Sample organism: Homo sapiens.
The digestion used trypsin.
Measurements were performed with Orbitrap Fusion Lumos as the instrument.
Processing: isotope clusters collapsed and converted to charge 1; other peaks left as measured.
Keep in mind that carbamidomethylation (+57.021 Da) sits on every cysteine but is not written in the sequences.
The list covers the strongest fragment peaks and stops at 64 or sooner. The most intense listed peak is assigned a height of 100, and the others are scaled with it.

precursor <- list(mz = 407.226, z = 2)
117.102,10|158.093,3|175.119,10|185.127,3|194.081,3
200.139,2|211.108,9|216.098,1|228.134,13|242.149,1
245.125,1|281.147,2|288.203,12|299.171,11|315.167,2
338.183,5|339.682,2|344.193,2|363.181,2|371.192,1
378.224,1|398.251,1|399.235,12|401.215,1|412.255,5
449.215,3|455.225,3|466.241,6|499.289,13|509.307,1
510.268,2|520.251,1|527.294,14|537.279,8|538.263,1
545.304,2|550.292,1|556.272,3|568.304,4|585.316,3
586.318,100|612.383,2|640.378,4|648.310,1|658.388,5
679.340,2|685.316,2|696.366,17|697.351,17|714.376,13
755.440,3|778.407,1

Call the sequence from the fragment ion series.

The neutral mass of the precursor (m/z 407.226, 2+) is 812.437 Da.

From a start of water plus a proton (19.018), the y ions read from the C-terminal end:
y1 185.127: +166.109 = R(+10.01)
y2 242.149: +57.022 = G
y3 299.171: +57.022 = G
y4 412.255: +113.084 = L/I
y5 499.289: +87.034 = S
y6 586.318: +87.029 = S
y7 714.376: +128.058 = Q
Between the last y ion and the whole peptide (MH+): 99.07 = V

b ions, from the N-terminus, starting at a proton (1.007):
b2 228.134: +227.127 = a gap, perhaps A + R, or L/I + N, or Q + V
b3 315.167: +87.033 = S

Match = VQSSLGGR[+10.0083], mass (calc.) = 812.438 Da. Note that the steps do not separate L from I.

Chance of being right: 0.99
Assignments:
- 185.13: y_1+
- 200.14: a_2+
- 211.11: b_2-NH3+
- 216.10: internal QS
- 228.13: b_2+
- 242.15: y_2+
- 299.17: y_3+
- 315.17: b_3+
- 412.26: y_4+
- 499.29: y_5+
- 568.30: y_6-H2O+
- 586.32: y_6+
- 696.37: y_7-H2O+
- 697.35: y_7-NH3+
- 714.38: y_7+